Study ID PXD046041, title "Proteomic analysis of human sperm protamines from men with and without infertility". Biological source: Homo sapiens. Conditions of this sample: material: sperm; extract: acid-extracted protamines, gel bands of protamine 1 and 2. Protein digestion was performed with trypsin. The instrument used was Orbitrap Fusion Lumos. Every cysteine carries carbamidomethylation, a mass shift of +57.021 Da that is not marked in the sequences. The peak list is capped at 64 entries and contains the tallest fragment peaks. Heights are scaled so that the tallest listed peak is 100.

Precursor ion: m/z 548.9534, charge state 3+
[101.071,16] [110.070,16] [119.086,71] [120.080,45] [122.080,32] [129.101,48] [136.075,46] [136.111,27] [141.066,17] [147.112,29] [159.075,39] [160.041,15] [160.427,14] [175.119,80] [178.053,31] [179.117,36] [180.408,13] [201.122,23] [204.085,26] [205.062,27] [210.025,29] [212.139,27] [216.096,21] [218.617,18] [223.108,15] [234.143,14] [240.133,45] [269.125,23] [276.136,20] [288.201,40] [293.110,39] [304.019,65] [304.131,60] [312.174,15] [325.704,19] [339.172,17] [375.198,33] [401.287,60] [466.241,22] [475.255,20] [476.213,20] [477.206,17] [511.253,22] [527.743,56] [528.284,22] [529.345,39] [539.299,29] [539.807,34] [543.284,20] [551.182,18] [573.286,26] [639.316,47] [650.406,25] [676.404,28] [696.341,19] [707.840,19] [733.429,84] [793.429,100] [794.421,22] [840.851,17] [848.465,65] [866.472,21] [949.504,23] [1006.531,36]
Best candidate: ERAPGQGTN[+0.9840]GFQLLR (prob. 99%)
Mods: deamidation on N9; Theoretical neutral mass: 1643.8380 Da; Mass error: +0.2 ppm; Intensity explained: 36%; Cleavages seen: 10 of 14; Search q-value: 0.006; Measured neutral mass: 1643.838 Da
Explained peaks:
[101.071,16] [imm. Q] [110.070,16] [unknown] [119.086,71] [unknown] [120.080,45] [imm. F] [122.080,32] [unknown] [129.101,48] [unknown] [136.075,46] [unknown] [136.111,27] [unknown] [141.066,17] [unknown] [147.112,29] [unknown] [159.075,39] [unknown] [160.041,15] [unknown] [160.427,14] [unknown] [175.119,80] [y1] [178.053,31] [unknown] [179.117,36] [unknown] [180.408,13] [unknown] [201.122,23] [unknown] [204.085,26] [unknown] [205.062,27] [unknown] [210.025,29] [unknown] [212.139,27] [unknown] [216.096,21] [unknown] [218.617,18] [b4-H2O++] [223.108,15] [unknown] [234.143,14] [unknown] [240.133,45] [unknown] [269.125,23] [b2-NH3] [276.136,20] [unknown] [288.201,40] [y2] [293.110,39] [unknown] [304.019,65] [unknown] [304.131,60] [unknown] [312.174,15] [unknown] [325.704,19] [unknown] [339.172,17] [b3-H2O] [375.198,33] [unknown] [401.287,60] [y3] [466.241,22] [y8-H2O++] [475.255,20] [y8++] [476.213,20] [b10-H2O++] [477.206,17] [unknown] [511.253,22] [b5] [527.743,56] [unknown] [528.284,22] [unknown] [529.345,39] [y4] [539.299,29] [unknown] [539.807,34] [unknown] [543.284,20] [precursor-NH3+++] [551.182,18] [unknown] [573.286,26] [unknown] [639.316,47] [b6] [650.406,25] [unknown] [676.404,28] [y5] [696.341,19] [b7] [707.840,19] [unknown] [733.429,84] [y6] [793.429,100] [unknown] [794.421,22] [unknown] [840.851,17] [unknown] [848.465,65] [y7] [866.472,21] [unknown] [949.504,23] [y8] [1006.531,36] [y9]